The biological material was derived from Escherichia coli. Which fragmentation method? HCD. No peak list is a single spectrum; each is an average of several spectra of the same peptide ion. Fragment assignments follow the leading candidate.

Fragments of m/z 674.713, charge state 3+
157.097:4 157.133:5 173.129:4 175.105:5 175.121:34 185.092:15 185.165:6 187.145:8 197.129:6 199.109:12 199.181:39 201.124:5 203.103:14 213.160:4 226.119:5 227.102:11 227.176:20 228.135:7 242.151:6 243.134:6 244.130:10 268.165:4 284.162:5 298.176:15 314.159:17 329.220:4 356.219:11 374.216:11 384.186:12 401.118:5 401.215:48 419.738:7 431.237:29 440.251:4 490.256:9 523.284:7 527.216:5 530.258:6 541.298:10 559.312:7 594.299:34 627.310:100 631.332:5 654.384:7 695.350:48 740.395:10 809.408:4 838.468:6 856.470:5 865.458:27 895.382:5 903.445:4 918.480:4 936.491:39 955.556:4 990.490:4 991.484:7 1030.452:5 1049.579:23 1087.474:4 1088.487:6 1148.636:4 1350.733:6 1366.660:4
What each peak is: 175.121 is y1 +R | 374.216 is y4 +GAA | 431.237 is y5 +G | 594.299 is y6 +Y | 695.350 is y7 +T | 865.458 is y8 +K(ac) | 936.491 is y9 +A | 1049.579 is y10 +L | 1148.636 is y11 +V | 1350.733 is y13 +TT | 203.103 is b2 +TT | 559.312 is b6 | 918.480 is y9-H2O | 185.092 is b2-H2O | 298.176 is b3-H2O | 541.298 is b6-H2O | 654.384 is b7-H2O | 856.470 is b9-H2O | 955.556 is b10-H2O | 175.105 is a2 | 173.129 is TV-CO internal | 185.165 is VL-CO internal | 201.124 is TV internal | 213.160 is VL internal | 226.119 is TAA-H2O internal | 242.151 is AK(ac) internal | 244.130 is TAA internal
Ranked matches:
1. TTLTAAITTVLAK(ac)TYGGAAR - secure
Mods: acetylation on K13
Molecular formula: C89H152N24O29
Share of listed intensity explained: 47%
Cleavages seen: 12 of 19
Order not fixed by the main ion series: L3-A6, G17-A19